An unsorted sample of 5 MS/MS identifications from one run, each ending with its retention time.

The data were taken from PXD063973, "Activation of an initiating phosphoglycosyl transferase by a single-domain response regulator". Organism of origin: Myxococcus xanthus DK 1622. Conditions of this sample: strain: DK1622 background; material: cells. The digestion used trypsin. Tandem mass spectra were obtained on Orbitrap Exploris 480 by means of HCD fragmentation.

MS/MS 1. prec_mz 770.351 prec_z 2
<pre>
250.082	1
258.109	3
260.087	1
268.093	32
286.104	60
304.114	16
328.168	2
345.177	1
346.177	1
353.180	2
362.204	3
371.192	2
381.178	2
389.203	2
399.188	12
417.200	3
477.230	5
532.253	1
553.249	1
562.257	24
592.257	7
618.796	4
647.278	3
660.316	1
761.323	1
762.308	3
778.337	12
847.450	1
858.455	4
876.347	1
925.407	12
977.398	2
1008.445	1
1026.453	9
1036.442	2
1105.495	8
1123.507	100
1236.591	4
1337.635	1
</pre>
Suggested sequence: DSTLPTFWDDNTK, near certain
What each peak is:
<pre>
250.082	1 [?]
258.109	3 [?]
260.087	1 [?]
268.093	32 [?]
286.104	60 [b3-H2O]
304.114	16 [b3]
328.168	2 [int. PTF-H2O]
345.177	1 [y3-NH3]
346.177	1 [int. PTF]
353.180	2 [?]
362.204	3 [y3]
371.192	2 [?]
381.178	2 [?]
389.203	2 [a4]
399.188	12 [b4-H2O]
417.200	3 [b4]
477.230	5 [y4]
532.253	1 [int. PTFW]
553.249	1 [y9-H2O^2+]
562.257	24 [y9^2+]
592.257	7 [y5]
618.796	4 [y10^2+]
647.278	3 [int. PTFWD]
660.316	1 [y11-H2O^2+]
761.323	1 [?]
762.308	3 [int. PTFWDD]
778.337	12 [y6]
847.450	1 [?]
858.455	4 [?]
876.347	1 [?]
925.407	12 [y7]
977.398	2 [?]
1008.445	1 [y8-H2O]
1026.453	9 [y8]
1036.442	2 [?]
1105.495	8 [y9-H2O]
1123.507	100 [y9]
1236.591	4 [y10]
1337.635	1 [y11]
</pre>
Retention time: 29.2 min

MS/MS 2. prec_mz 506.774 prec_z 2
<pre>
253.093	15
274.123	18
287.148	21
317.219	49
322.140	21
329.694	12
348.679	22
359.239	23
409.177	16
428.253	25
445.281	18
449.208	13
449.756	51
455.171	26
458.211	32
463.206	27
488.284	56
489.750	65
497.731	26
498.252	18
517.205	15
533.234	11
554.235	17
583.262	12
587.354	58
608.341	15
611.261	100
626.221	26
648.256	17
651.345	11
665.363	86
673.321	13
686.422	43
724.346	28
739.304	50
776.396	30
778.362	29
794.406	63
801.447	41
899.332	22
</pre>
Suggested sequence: NPDVVELAR, near certain
What each peak is:
<pre>
253.093	15 [?]
274.123	18 [?]
287.148	21 [?]
317.219	49 [?]
322.140	21 [?]
329.694	12 [?]
348.679	22 [?]
359.239	23 [y3]
409.177	16 [b4-NH3]
428.253	25 [?]
445.281	18 [?]
449.208	13 [?]
449.756	51 [y8^2+]
455.171	26 [?]
458.211	32 [?]
463.206	27 [?]
488.284	56 [y4]
489.750	65 [?]
497.731	26 [?]
498.252	18 [?]
517.205	15 [?]
533.234	11 [?]
554.235	17 [?]
583.262	12 [?]
587.354	58 [y5]
608.341	15 [?]
611.261	100 [?]
626.221	26 [?]
648.256	17 [?]
651.345	11 [?]
665.363	86 [?]
673.321	13 [?]
686.422	43 [y6]
724.346	28 [?]
739.304	50 [?]
776.396	30 [?]
778.362	29 [?]
794.406	63 [?]
801.447	41 [y7]
899.332	22 [?]
</pre>
Looks chimeric with: MAHDVGIEGYQGLK, 3+, precursor 506.59. Ions: y3 317.219, y4 445.281, b4 455.171, y5 608.341, b6 611.261, y6 665.363, b7 724.346, y7 794.406
Retention time: 19.4 min

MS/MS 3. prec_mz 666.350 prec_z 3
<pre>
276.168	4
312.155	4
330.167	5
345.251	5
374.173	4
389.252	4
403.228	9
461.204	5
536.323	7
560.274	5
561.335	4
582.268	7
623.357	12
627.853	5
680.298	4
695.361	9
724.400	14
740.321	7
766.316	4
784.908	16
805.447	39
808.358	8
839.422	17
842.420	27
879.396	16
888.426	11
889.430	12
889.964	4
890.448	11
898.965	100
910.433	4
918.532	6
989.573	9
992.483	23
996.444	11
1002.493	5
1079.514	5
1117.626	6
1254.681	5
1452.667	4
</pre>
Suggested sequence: TVLDAQDHQALPFSEVVK, near certain
What each peak is:
<pre>
276.168	4 [?]
312.155	4 [?]
330.167	5 [?]
345.251	5 [y3]
374.173	4 [?]
389.252	4 [?]
403.228	9 [y7^2+]
461.204	5 [int. PFSE]
536.323	7 [?]
560.274	5 [int. PFSEV]
561.335	4 [?]
582.268	7 [?]
623.357	12 [?]
627.853	5 [y11^2+]
680.298	4 [?]
695.361	9 [?]
724.400	14 [?]
740.321	7 [?]
766.316	4 [?]
784.908	16 [y14^2+]
805.447	39 [y7]
808.358	8 [?]
839.422	17 [?]
842.420	27 [y15^2+]
879.396	16 [?]
888.426	11 [?]
889.430	12 [?]
889.964	4 [y16-H2O^2+]
890.448	11 [y16-NH3^2+]
898.965	100 [y16^2+]
910.433	4 [?]
918.532	6 [y8]
989.573	9 [y9]
992.483	23 [?]
996.444	11 [?]
1002.493	5 [?]
1079.514	5 [b10]
1117.626	6 [y10]
1254.681	5 [y11]
1452.667	4 [?]
</pre>
Retention time: 27.6 min

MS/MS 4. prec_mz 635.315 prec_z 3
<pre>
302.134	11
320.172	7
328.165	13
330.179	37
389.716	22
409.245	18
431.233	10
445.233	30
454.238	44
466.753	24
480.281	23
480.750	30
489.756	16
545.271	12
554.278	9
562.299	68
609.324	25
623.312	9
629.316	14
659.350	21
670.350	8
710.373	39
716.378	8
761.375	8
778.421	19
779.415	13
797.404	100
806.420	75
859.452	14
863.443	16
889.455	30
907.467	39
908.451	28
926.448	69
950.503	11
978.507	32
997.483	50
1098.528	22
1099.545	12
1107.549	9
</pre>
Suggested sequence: YRLEPFTAESTEAYVK, very likely
What each peak is:
<pre>
302.134	11 [int. TAE]
320.172	7 [b2]
328.165	13 [?]
330.179	37 [b5^2+]
389.716	22 [?]
409.245	18 [y3]
431.233	10 [?]
445.233	30 [b7-H2O^2+]
454.238	44 [b7^2+]
466.753	24 [?]
480.281	23 [y4]
480.750	30 [b8-H2O^2+]
489.756	16 [b8^2+]
545.271	12 [b4-NH3]
554.278	9 [b9^2+]
562.299	68 [b4]
609.324	25 [y5]
623.312	9 [?]
629.316	14 [precursor-H2O^3+]
659.350	21 [b5]
670.350	8 [?]
710.373	39 [y6]
716.378	8 [?]
761.375	8 [?]
778.421	19 [a6]
779.415	13 [?]
797.404	100 [y7]
806.420	75 [b6]
859.452	14 [?]
863.443	16 [?]
889.455	30 [b7-H2O]
907.467	39 [b7]
908.451	28 [?]
926.448	69 [y8]
950.503	11 [?]
978.507	32 [b8]
997.483	50 [y9]
1098.528	22 [y10]
1099.545	12 [?]
1107.549	9 [b9]
</pre>
Retention time: 24.8 min

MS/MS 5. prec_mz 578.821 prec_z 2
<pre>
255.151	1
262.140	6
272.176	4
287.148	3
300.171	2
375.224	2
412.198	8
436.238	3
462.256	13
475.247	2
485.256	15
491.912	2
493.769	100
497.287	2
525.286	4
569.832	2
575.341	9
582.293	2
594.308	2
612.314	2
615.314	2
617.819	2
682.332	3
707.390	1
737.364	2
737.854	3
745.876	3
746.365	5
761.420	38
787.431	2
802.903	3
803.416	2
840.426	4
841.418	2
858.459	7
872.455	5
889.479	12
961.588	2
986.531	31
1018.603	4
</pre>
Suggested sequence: GIPQWISLDK, near certain
What each peak is:
<pre>
255.151	1 [?]
262.140	6 [y2]
272.176	4 [int. WI-CO]
287.148	3 [?]
300.171	2 [int. WI]
375.224	2 [y3]
412.198	8 [int. PQW]
436.238	3 [y7-H2O^2+]
462.256	13 [y4]
475.247	2 [?]
485.256	15 [y8-NH3^2+]
491.912	2 [?]
493.769	100 [y8^2+]
497.287	2 [?]
525.286	4 [int. IPQW]
569.832	2 [?]
575.341	9 [y5]
582.293	2 [?]
594.308	2 [?]
612.314	2 [int. PQWIS]
615.314	2 [?]
617.819	2 [?]
682.332	3 [?]
707.390	1 [?]
737.364	2 [?]
737.854	3 [?]
745.876	3 [?]
746.365	5 [?]
761.420	38 [y6]
787.431	2 [?]
802.903	3 [?]
803.416	2 [?]
840.426	4 [?]
841.418	2 [?]
858.459	7 [?]
872.455	5 [y7-NH3]
889.479	12 [y7]
961.588	2 [?]
986.531	31 [y8]
1018.603	4 [?]
</pre>
Retention time: 30.1 min